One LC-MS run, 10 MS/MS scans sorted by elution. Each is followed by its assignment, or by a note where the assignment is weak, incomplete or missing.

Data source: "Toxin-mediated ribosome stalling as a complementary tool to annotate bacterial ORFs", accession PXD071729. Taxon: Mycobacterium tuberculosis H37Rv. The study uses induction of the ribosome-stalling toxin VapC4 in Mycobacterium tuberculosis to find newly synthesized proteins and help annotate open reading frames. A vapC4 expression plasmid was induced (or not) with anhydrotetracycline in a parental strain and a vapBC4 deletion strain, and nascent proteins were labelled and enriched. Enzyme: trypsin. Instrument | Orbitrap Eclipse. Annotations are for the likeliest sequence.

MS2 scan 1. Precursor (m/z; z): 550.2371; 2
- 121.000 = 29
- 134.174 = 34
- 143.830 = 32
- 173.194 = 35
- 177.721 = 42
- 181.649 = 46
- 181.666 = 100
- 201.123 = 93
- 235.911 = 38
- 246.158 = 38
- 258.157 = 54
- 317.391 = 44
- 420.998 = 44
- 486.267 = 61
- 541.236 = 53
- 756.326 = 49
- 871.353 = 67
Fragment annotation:
201.123: a2
246.158: y2
541.236: parent-H2O(2+)
756.326: y6
871.353: y7
Putative peptide: EVDEDEHAR - 90%
Calculated monoisotopic mass: 1098.4578 Da; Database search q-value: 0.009; Precursor neutral mass: 1098.460 Da

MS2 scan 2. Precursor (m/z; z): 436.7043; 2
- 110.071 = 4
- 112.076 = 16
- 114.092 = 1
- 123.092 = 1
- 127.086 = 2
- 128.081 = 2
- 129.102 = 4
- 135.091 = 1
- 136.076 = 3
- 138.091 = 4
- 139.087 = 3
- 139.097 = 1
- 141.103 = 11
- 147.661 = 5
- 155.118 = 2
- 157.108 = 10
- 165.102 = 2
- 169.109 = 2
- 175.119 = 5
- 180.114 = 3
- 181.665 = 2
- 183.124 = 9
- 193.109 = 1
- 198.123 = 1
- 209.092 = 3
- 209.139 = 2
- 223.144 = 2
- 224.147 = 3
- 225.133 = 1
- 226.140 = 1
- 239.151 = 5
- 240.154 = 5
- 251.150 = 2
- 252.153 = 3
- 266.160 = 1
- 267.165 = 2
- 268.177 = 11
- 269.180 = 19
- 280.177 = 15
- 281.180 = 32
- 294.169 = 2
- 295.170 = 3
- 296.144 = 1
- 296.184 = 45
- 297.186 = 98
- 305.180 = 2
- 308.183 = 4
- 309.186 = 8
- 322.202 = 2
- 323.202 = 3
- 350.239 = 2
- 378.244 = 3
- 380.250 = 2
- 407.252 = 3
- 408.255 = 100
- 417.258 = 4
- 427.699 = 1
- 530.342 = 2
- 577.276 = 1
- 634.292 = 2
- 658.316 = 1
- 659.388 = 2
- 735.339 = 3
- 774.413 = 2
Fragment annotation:
110.071: immonium H
157.108: y1-H2O
175.119: y1
427.699: parent-H2O(2+)
634.292: y5
735.339: y6
Putative peptide: HTSEGWR - 90%
Calculated monoisotopic mass: 871.3937 Da; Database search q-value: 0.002; Precursor neutral mass: 871.394 Da
Likely co-fragmented peptide: NKYEDEINKR, charge 3, m/z 436.89; its peaks: y3 417.258, y4 530.342, y5 659.388, y6 774.413

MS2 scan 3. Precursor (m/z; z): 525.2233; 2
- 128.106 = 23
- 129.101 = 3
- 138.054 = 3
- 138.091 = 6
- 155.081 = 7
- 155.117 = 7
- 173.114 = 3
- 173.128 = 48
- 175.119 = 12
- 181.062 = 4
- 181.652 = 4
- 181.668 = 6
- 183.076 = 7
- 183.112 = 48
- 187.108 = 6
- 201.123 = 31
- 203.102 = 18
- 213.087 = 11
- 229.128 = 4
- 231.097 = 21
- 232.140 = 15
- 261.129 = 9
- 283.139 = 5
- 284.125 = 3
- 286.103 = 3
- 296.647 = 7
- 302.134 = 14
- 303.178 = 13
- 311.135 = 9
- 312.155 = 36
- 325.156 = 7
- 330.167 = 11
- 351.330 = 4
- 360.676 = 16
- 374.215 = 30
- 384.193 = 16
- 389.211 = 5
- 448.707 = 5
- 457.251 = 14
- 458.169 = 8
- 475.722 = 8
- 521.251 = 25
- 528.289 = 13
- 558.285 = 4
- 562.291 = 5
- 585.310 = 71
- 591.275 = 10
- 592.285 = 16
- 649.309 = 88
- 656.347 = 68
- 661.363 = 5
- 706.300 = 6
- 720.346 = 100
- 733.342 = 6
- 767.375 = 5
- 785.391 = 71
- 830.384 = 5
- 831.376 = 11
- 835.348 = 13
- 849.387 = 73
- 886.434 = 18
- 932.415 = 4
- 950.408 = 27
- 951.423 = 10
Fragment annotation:
175.119: y1
187.108: a2
389.211: y3
591.275: y5
706.300: y6
835.348: y7
Putative peptide: VDEDSDVDR - 90%
Calculated monoisotopic mass: 1048.4309 Da; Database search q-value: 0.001; Precursor neutral mass: 1048.432 Da
Likely co-fragmented peptide: VTEAGAM[Oxidation]AAGR, charge 2, m/z 525.26; its peaks: b2 201.123, y2 232.140, y3 303.178, b3 330.167, y4 374.215, y5 521.251, y6 592.285, y7 649.309, y8 720.346, y9 849.387

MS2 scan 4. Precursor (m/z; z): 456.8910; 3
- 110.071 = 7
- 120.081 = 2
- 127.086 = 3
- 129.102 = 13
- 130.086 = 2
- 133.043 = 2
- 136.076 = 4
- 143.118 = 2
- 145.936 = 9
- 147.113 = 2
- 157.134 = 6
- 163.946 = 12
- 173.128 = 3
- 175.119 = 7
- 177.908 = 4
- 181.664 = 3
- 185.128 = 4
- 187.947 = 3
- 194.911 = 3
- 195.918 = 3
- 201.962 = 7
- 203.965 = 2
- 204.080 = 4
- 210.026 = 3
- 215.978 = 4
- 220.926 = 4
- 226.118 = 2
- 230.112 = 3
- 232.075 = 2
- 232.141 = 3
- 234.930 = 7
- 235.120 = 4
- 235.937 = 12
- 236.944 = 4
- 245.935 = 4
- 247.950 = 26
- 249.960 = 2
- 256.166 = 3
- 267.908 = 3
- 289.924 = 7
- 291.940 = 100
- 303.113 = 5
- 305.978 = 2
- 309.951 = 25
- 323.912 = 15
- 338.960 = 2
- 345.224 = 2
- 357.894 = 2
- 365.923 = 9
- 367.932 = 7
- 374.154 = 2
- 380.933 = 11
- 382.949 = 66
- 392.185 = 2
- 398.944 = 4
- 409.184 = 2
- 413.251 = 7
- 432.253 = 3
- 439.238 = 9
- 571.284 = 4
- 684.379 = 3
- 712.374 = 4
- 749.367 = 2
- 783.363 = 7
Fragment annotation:
110.071: immonium H
129.102: y1-H2O
130.086: y1-NH3
133.043: a1
147.113: y1
204.080: a2
232.075: b2
303.113: b3
392.185: y7(2+)
571.284: y5
783.363: y7
Putative peptide: C[Carbamidomethyl]AAIAVPDHGTEK - 90%
Calculated monoisotopic mass: 1367.6503 Da; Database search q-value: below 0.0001; Precursor neutral mass: 1367.651 Da

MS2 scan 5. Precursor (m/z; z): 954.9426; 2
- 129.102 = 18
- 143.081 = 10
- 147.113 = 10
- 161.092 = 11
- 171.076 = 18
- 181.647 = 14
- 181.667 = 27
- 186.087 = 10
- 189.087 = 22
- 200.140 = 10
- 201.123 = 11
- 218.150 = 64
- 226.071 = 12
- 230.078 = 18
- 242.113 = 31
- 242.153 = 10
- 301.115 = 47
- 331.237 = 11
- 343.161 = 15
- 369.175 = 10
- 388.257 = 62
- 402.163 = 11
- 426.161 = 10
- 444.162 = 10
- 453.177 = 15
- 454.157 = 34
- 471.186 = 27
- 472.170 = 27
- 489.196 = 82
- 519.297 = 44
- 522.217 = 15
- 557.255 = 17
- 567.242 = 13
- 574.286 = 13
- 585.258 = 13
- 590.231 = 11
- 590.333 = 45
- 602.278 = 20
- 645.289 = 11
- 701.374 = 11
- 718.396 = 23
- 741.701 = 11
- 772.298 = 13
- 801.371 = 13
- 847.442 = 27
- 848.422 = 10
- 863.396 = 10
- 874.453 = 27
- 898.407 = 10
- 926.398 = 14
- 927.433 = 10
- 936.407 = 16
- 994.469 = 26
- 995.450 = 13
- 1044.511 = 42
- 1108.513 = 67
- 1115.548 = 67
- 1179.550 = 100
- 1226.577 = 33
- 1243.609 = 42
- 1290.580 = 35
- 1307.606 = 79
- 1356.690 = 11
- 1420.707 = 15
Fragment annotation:
129.102: y1-H2O
147.113: y1
161.092: a2
171.076: b2-H2O
186.087: internal AN
189.087: b2
200.140: y2-H2O
201.123: y2-NH3
218.150: y2
230.078: internal ND
242.113: b3-H2O
301.115: internal AND
331.237: y3
343.161: internal NDI
388.257: y4
402.163: internal TAND
471.186: b5-H2O
472.170: b5-NH3
489.196: b5
519.297: y5
574.286: a6
585.258: b6-NH3
590.333: y6
602.278: b6
701.374: y7-NH3
718.396: y7
801.371: b8
847.442: y8
994.469: y9
1044.511: y10-CH4SO
1108.513: y10
1115.548: y11-CH4SO
1179.550: y11
1243.609: y12-CH4SO
1290.580: y12-NH3
1307.606: y12
1356.690: y13-CH4SO
1420.707: y13
Putative peptide: STANDIQANM[Oxidation]EQAMGIAK - 99%
Calculated monoisotopic mass: 1907.8717 Da; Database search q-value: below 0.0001; Precursor neutral mass: 1907.871 Da

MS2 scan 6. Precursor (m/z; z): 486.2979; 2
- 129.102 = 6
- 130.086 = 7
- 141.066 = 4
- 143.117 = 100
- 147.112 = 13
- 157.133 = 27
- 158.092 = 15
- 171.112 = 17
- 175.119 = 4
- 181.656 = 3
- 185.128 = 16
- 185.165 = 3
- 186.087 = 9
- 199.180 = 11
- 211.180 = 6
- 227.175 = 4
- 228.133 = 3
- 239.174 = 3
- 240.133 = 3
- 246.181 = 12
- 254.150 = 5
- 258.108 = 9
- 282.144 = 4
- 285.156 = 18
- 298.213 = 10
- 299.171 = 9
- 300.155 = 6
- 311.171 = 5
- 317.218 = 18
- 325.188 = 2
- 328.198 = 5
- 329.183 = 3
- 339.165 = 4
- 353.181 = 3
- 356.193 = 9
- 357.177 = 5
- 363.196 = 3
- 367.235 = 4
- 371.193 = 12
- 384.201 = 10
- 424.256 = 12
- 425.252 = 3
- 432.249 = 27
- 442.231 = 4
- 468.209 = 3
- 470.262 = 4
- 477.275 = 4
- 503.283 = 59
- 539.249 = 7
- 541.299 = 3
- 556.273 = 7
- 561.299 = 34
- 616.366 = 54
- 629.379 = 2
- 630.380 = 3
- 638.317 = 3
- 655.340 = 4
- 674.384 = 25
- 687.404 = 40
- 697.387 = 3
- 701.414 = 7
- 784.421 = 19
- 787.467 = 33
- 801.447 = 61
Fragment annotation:
157.133: a2
158.092: y1-NH3
175.119: y1
185.128: b2
282.144: internal EAV-H2O
298.213: b3
300.155: internal EAV
329.183: y6-NH3(2+)
561.299: y5
674.384: y6
787.467: y7
Putative peptide: AILIEAVSR - 99%
Calculated monoisotopic mass: 970.5811 Da; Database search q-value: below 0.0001; Precursor neutral mass: 970.581 Da
Likely co-fragmented peptide: GLNALADAVK, charge 2, m/z 486.28; its peaks: y1 147.112, b2 171.112, y2 246.181, b3 285.156, y3 317.218, b4 356.193, y5 503.283, y6 616.366, b7 655.340, y7 687.404, y8 801.447

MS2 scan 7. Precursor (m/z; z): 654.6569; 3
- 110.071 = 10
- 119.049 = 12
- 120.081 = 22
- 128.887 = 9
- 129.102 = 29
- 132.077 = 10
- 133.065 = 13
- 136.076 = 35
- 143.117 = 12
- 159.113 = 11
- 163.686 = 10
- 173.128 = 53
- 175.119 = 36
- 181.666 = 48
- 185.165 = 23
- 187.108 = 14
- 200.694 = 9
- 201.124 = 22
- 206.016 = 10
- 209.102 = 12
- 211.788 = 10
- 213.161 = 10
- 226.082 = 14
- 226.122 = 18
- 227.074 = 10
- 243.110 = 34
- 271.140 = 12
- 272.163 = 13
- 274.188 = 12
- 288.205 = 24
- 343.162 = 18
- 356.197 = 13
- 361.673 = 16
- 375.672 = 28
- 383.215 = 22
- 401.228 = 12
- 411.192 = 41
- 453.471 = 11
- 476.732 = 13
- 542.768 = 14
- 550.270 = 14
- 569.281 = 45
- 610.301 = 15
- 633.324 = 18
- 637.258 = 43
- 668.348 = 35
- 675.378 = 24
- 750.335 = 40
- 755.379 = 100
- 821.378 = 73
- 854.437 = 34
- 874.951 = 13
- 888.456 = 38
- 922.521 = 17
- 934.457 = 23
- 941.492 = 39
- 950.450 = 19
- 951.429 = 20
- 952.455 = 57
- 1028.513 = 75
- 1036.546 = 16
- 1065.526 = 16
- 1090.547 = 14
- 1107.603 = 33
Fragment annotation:
110.071: immonium H
159.113: internal SV-CO
173.128: internal IS-CO
175.119: y1
187.108: internal SV
201.124: internal IS
209.102: b2
272.163: internal AIS
375.672: b7(2+)
383.215: y3
411.192: b8(2+)
569.281: y5
637.258: b6
668.348: y6
750.335: b7
755.379: y7
821.378: b8
854.437: y8
934.457: b9
941.492: y9
1028.513: y10
Putative peptide: HANPC[Carbamidomethyl]GIAISSVSVADAHR - 99%
Calculated monoisotopic mass: 1960.9537 Da; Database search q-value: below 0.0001; Precursor neutral mass: 1960.949 Da

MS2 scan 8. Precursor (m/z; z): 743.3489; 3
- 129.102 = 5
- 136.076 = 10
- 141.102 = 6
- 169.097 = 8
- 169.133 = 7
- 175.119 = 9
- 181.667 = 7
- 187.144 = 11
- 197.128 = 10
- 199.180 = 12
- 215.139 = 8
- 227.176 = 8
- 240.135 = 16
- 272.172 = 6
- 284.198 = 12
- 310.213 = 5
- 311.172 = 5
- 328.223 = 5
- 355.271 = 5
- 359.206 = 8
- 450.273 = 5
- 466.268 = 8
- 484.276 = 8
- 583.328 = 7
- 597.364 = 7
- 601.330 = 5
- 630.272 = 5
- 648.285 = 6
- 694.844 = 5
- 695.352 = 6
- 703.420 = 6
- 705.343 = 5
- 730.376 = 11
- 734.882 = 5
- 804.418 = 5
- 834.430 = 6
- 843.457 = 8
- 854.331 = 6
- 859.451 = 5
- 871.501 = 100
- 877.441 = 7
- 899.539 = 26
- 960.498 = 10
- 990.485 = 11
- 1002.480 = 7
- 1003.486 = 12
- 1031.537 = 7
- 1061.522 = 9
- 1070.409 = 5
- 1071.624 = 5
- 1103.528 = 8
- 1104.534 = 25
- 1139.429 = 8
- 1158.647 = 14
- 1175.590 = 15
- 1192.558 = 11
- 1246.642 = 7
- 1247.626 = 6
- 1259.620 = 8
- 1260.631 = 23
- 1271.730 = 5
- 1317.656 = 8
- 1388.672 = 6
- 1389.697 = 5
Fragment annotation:
129.102: y1-H2O
450.273: y9(2+)
703.420: y7
854.331: b7
899.539: y9
1070.409: b9
1158.647: y11
Putative peptide: HQQDTDESEC[Carbamidomethyl]VPVLMAALGK - 60%; or something else - 40%
Precursor neutral mass: 2227.025 Da
Likely co-fragmented peptide: LLGVTC[Carbamidomethyl]LEELSPR, charge 2, m/z 743.90; its peaks: y1 175.119, b2 227.176, y2 272.172, b3 284.198, y3 359.206, y5 601.330, y6 730.376, y7 843.457, y8 1003.486, y9 1104.534, y11 1260.631

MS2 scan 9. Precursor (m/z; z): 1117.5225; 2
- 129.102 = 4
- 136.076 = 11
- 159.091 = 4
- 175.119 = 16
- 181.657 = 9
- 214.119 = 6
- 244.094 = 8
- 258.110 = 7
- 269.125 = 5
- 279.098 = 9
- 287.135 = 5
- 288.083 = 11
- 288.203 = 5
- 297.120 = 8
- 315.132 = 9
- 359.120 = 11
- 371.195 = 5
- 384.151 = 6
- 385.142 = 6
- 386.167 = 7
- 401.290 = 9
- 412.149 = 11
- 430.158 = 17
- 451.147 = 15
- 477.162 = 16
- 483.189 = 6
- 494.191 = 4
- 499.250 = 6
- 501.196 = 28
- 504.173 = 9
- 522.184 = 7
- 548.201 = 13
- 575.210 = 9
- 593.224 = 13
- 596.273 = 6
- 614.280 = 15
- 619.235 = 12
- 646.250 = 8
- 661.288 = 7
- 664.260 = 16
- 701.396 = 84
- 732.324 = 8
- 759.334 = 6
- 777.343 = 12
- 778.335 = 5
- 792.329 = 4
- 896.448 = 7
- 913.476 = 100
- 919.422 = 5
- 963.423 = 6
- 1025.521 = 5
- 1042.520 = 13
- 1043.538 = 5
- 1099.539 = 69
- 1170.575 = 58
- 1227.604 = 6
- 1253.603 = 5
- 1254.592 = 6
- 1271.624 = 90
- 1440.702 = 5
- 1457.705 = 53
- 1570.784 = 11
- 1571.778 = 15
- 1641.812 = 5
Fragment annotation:
136.076: immonium Y
159.091: immonium W
175.119: y1
214.119: internal AAA
244.094: internal NE
258.110: internal DAA
279.098: b2
288.083: internal DGD
288.203: y2
315.132: internal GDAA
359.120: internal DGDA
384.151: internal PDGN
401.290: y3
451.147: b4
494.191: a5
504.173: b5-H2O
522.184: b5
575.210: b6-H2O
593.224: b6
646.250: b7-H2O
664.260: b7
701.396: y6
759.334: b8-H2O
777.343: b8
896.448: y8-NH3
913.476: y8
963.423: b9
1042.520: y9
1099.539: y10
1170.575: y11
1254.592: y12-NH3
1271.624: y12
1457.705: y13
1570.784: y14
1571.778: y14 13C
Putative peptide: YDGDAAALWTAGEPDGNELLR - 99%
Calculated monoisotopic mass: 2233.0287 Da; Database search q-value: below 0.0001; Precursor neutral mass: 2233.030 Da

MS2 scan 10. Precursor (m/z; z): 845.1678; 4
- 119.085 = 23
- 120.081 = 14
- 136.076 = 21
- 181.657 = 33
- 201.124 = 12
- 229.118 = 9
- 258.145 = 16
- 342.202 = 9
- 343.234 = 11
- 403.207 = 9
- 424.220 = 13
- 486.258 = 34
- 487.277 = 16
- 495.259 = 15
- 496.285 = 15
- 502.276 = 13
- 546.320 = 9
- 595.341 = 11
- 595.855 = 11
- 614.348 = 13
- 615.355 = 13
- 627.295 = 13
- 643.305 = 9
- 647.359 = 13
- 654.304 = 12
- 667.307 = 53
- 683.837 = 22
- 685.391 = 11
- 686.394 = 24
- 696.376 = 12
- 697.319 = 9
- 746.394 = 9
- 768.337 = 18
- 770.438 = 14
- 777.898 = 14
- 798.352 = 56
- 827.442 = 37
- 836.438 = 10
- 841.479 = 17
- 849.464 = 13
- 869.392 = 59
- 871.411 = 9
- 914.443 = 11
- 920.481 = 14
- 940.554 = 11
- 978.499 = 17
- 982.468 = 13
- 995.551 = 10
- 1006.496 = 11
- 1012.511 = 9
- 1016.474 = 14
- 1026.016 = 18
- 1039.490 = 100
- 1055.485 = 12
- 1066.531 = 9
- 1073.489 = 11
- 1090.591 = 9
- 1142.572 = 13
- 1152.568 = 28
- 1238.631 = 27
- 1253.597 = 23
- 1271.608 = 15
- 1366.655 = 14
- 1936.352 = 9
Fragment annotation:
136.076: immonium Y
403.207: y3
502.276: y4
615.355: y5
686.394: y6
696.376: b7
849.464: y7
914.443: b9
978.499: y8
1142.572: b11
Putative peptide: TPANQAISMIDGPAPDGYPIINYEYAIVNNR - 90%
Calculated monoisotopic mass: 3376.6398 Da; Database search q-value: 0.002; Precursor neutral mass: 3376.642 Da